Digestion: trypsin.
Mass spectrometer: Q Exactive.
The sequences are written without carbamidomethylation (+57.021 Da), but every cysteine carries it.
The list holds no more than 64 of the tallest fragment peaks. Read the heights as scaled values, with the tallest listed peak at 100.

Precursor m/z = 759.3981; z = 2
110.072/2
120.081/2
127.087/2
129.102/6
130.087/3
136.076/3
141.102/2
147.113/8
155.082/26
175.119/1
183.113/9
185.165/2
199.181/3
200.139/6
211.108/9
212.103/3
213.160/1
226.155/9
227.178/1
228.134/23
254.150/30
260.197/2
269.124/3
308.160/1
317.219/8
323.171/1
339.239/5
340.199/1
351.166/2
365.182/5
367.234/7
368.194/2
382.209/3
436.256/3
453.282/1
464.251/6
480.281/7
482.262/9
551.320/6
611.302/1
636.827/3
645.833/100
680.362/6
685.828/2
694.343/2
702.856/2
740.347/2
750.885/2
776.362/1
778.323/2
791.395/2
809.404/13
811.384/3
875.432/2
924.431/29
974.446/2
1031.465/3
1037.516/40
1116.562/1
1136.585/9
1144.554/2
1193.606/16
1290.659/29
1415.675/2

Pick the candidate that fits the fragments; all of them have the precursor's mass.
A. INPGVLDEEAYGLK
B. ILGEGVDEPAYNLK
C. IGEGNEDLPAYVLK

Chosen: A (INPGVLDEEAYGLK). Matched b and y ions per candidate: 16 for A, 5 for B and 3 for C.

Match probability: 99%
Marked peaks: int(PG-CO) (127.087) | y(1)-H2O (129.102) | y(1)-NH3 (130.087) | Y immonium (136.076) | y(1) (147.113) | int(PG) (155.082) | int(VL-CO) (185.165) | a(2) (200.139) | b(2)-NH3 (211.108) | int(NP) (212.103) | int(VL) (213.160) | b(2) (228.134) | int(PGV) (254.150) | y(2) (260.197) | int(NPG) (269.124) | b(3)-NH3 (308.160) | y(3) (317.219) | b(4)-NH3 (365.182) | int(PGVL) (367.234) | int(NPGV) (368.194) | b(4) (382.209) | b(5)-NH3 (464.251) | y(4) (480.281) | int(PGVLD) (482.262) | y(5) (551.320) | int(PGVLDE) (611.302) | y(12)-H2O^2 (636.827) | y(12)^2 (645.833) | y(6) (680.362) | y(13)-NH3^2 (694.343) | y(13)^2 (702.856) | p-NH3^2 (750.885) | y(7)-H2O (791.395) | y(7) (809.404) | y(8) (924.431) | y(9) (1037.516) | y(10) (1136.585) | y(11) (1193.606) | y(12) (1290.659)